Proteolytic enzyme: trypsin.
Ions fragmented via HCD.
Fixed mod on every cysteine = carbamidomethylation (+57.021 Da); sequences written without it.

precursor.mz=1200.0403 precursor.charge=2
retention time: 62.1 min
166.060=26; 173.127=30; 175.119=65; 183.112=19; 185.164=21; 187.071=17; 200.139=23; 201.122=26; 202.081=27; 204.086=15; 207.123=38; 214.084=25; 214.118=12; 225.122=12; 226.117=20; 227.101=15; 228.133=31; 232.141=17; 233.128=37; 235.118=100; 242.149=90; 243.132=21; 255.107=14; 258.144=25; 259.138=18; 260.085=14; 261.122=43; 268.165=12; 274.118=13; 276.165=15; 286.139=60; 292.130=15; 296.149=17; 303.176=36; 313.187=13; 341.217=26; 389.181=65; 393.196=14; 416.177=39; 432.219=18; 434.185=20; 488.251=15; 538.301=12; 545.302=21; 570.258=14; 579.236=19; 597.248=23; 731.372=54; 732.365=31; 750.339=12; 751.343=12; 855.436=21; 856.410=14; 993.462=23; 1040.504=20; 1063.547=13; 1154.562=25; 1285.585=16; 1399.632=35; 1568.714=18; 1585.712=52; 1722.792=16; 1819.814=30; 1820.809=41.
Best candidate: DGIFM[Oxidation]PHWNMNANSVMYVTR
Assignment confidence: 99%
Modified residues: oxidation on M5
Formula: C105H155N29O30S3
Error: +0.2 ppm
Explained intensity: 28%
Cleavages seen: 12 of 19
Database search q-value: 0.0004
Neutral mass: 2398.066 Da
Order not shown by the fragments: D1-I3, F4-M5, A12-N13, S14-M16, Y17-V18
Peak assignments:
166.060=26 (unassigned); 173.127=30 (unassigned); 175.119=65 (y1); 183.112=19 (unassigned); 185.164=21 (unassigned); 187.071=17 (unassigned); 200.139=23 (unassigned); 201.122=26 (unassigned); 202.081=27 (unassigned); 204.086=15 (unassigned); 207.123=38 (unassigned); 214.084=25 (unassigned); 214.118=12 (unassigned); 225.122=12 (unassigned); 226.117=20 (unassigned); 227.101=15 (unassigned); 228.133=31 (unassigned); 232.141=17 (unassigned); 233.128=37 (unassigned); 235.118=100 (unassigned); 242.149=90 (unassigned); 243.132=21 (unassigned); 255.107=14 (unassigned); 258.144=25 (a3); 259.138=18 (y2-NH3); 260.085=14 (unassigned); 261.122=43 (unassigned); 268.165=12 (unassigned); 274.118=13 (unassigned); 276.165=15 (y2); 286.139=60 (b3); 292.130=15 (unassigned); 296.149=17 (unassigned); 303.176=36 (unassigned); 313.187=13 (unassigned); 341.217=26 (unassigned); 389.181=65 (unassigned); 393.196=14 (unassigned); 416.177=39 (unassigned); 432.219=18 (unassigned); 434.185=20 (unassigned); 488.251=15 (unassigned); 538.301=12 (y4); 545.302=21 (unassigned); 570.258=14 (unassigned); 579.236=19 (unassigned); 597.248=23 (unassigned); 731.372=54 (unassigned); 732.365=31 (unassigned); 750.339=12 (unassigned); 751.343=12 (unassigned); 855.436=21 (y7); 856.410=14 (unassigned); 993.462=23 (unassigned); 1040.504=20 (y9); 1063.547=13 (unassigned); 1154.562=25 (y10); 1285.585=16 (y11); 1399.632=35 (y12); 1568.714=18 (y13-NH3); 1585.712=52 (y13); 1722.792=16 (y14); 1819.814=30 (y15); 1820.809=41 (y15 isotope).